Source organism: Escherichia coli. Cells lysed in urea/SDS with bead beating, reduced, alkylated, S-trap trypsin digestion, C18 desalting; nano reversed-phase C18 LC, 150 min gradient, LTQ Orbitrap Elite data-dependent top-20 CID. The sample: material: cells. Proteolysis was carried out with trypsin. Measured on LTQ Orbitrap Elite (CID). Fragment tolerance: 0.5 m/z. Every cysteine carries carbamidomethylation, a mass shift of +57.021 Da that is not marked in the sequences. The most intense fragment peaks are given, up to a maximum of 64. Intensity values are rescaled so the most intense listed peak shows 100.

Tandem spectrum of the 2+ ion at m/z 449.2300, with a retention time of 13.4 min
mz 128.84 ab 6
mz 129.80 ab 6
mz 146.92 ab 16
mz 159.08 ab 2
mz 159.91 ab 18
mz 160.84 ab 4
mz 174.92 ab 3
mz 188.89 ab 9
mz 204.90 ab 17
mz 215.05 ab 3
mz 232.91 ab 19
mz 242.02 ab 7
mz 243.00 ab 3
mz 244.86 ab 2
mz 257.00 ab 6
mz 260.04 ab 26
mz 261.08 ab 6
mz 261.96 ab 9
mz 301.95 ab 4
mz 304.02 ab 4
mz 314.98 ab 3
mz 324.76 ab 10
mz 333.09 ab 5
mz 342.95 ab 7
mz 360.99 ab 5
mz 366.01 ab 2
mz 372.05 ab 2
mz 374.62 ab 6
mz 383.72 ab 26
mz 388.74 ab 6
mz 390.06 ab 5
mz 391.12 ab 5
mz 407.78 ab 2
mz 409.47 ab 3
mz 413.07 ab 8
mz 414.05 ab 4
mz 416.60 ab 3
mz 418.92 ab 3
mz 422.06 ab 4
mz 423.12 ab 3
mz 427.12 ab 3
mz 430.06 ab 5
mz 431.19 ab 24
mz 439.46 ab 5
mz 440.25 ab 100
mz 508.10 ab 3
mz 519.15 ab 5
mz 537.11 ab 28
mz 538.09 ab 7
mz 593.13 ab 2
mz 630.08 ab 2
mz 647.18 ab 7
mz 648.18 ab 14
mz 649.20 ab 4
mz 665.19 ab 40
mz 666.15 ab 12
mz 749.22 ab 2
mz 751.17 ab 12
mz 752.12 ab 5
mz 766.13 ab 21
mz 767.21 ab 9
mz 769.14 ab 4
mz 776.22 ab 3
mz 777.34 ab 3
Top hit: MTQFKDK
Match probability: 99%
Runners-up: none close
PTMs: none
Chemical formula: C39H64N10O12S
Monoisotopic mass: 896.4426 Da
Matched intensity: 67%
Bonds covered: 6 of 6
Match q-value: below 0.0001
Protein's organism: Escherichia coli
Precursor neutral mass: 896.445 Da
Marked peaks: y1+ (146.92) | y2+ (261.96) | y3+ (390.06) | y4+ (537.11) | y5+ (665.19) | y6+ (766.13) | y6++ (383.72) | b2+ (232.91) | b3+ (360.99) | b4+ (508.10) | b6+ (751.17) | y3-H2O+ (372.05) | y4-H2O+ (519.15) | y4-H2O++ (260.04) | y5-H2O+ (647.18) | y5-NH3+ (648.18) | y6-NH3+ (749.22) | b3-H2O+ (342.95) | a2+ (204.90) | precursor-H2O++ (440.25) | y4+ isotope (538.09) | y5-NH3+ isotope (649.20) | y5+ isotope (666.15) | b6+ isotope (752.12) | y6+ isotope (767.21)